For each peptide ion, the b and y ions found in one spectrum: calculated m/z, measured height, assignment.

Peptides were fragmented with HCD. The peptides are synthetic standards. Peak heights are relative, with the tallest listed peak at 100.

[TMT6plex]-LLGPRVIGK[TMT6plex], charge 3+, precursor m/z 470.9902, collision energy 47
343.254	100	b1
376.276	20	y1
383.760	24	b5(2+)
433.297	90	y2
449.805	2	y6(2+)
456.338	52	b2
478.316	16	y7(2+)
489.837	1	b7(2+)
513.360	63	b3
534.858	5	y8(2+)
546.381	37	y3
610.413	3	b4
645.450	13	y4

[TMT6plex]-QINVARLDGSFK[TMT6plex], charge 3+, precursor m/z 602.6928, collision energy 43
120.081	22	imm. F
358.229	100	b1
376.276	75	y1
456.285	20	b6(2+)
471.313	46	b2
512.827	3	b7(2+)
523.344	27	y2
561.827	14	y8(2+)
570.340	44	b8(2+)
585.356	90	b3
598.851	3	b9(2+)
610.376	11	y3
642.367	3	b10(2+)
667.398	65	y4
684.424	37	b4
715.901	3	b11(2+)
724.925	20	y11(2+)
755.461	18	b5
782.425	32	y5
895.509	19	y6
911.562	3	b6
1139.673	3	b8

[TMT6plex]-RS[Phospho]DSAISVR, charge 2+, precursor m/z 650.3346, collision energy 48
175.119	100	y1
274.187	12	y2
361.219	13	y3
374.203	3	y7(2+)
378.168	3	b4(2+)
386.271	21	b1
474.303	6	y4
545.341	8	y5
632.373	47	y6
747.400	12	y7

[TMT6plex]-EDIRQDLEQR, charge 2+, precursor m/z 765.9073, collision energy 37
175.119	80	y1
303.178	90	y2
359.213	23	b1
432.220	6	y3
436.245	1	b5(2+)
472.749	4	y7(2+)
474.240	100	b2
493.759	28	b6(2+)
529.291	49	y8(2+)
545.304	59	y4
550.301	2	b7(2+)
586.805	6	y9(2+)
587.324	20	b3
614.822	7	b8(2+)
660.331	9	y5
678.852	4	b9(2+)
743.425	8	b4

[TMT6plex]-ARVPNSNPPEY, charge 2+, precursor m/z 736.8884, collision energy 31
301.207	1	b1
384.240	2	b5(2+)
408.177	19	y3
427.756	3	b6(2+)
457.308	5	b2
484.777	47	b7(2+)
505.229	100	y4
533.304	56	b8(2+)
556.377	5	b3
581.830	7	b9(2+)
619.272	1	y5
646.351	39	b10(2+)
767.473	3	b5
854.505	7	b6
917.400	2	y8
968.547	89	b7
1065.600	1	b8
1172.569	2	y10
1291.696	1	b10

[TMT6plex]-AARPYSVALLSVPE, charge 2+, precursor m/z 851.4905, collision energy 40
148.060	4	y1
245.113	100	y2
301.207	3	b1
344.182	2	y3
372.244	2	b2
487.785	9	b7(2+)
523.303	65	b8(2+)
528.346	7	b3
579.845	75	b9(2+)
636.387	34	b10(2+)
679.903	20	b11(2+)
875.494	1	b6
974.562	3	b7
1045.599	13	b8
1158.683	11	b9
1271.767	2	b10
1358.799	6	b11